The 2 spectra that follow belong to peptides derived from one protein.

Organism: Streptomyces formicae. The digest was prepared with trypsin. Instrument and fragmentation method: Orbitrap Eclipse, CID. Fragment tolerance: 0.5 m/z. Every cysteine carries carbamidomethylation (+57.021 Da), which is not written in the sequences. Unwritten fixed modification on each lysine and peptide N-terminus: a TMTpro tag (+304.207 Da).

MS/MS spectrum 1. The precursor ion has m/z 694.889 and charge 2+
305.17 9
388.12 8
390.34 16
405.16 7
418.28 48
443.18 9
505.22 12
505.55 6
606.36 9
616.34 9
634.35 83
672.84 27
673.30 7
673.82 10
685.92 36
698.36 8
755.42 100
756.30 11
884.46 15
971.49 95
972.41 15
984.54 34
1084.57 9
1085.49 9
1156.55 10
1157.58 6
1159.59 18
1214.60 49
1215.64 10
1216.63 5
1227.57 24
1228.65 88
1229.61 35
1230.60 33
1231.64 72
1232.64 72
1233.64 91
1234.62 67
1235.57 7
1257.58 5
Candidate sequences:
#1 LSEGPPVTER, probability 99%
Peaks accounted for: 388.12 [y3-NH3], 390.34 [a1], 405.16 [y3], 418.28 [b1], 443.18 [y8++], 505.22 [b2], 606.36 [a3], 616.34 [b3-H2O], 634.35 [b3], 673.30 [b4-H2O], 685.92 [p-H2O++], 698.36 [y6], 755.42 [y7], 756.30 [y7 isotope], 884.46 [y8], 971.49 [y9], 972.41 [y9 isotope], 984.54 [b7], 1214.60 [b9], 1215.64 [b9 isotope]

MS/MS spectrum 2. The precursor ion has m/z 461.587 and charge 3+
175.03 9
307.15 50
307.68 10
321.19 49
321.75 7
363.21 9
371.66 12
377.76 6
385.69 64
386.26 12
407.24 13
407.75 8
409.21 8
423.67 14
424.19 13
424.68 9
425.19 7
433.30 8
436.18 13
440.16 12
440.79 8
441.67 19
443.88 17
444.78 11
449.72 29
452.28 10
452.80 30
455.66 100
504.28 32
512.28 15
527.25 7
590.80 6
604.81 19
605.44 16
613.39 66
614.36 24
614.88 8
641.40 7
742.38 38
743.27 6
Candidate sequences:
#1 QAHETTVHR, probability 99%
Peaks accounted for: 175.03 [y1], 307.15 [y5++], 321.19 [b3++], 371.66 [y6++], 385.69 [b4++], 433.30 [b1], 436.18 [b5++], 440.16 [y7++], 455.66 [p-H2O+++], 504.28 [b2], 512.28 [y4], 527.25 [b7-H2O++], 604.81 [b8++], 613.39 [y5 or a3], 641.40 [b3], 742.38 [y6], 743.27 [y6 isotope]

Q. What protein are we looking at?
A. Mycothiol-dependent maleylpyruvate isomerase metal-binding domain-containing protein (KY5_0860, A0A291Q2Y7).

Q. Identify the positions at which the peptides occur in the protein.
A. QAHETTVHR (121-129), LSEGPPVTER (193-202).

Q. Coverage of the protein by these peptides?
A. The sequence coverage is 19 of 251 residues, equal to 8%.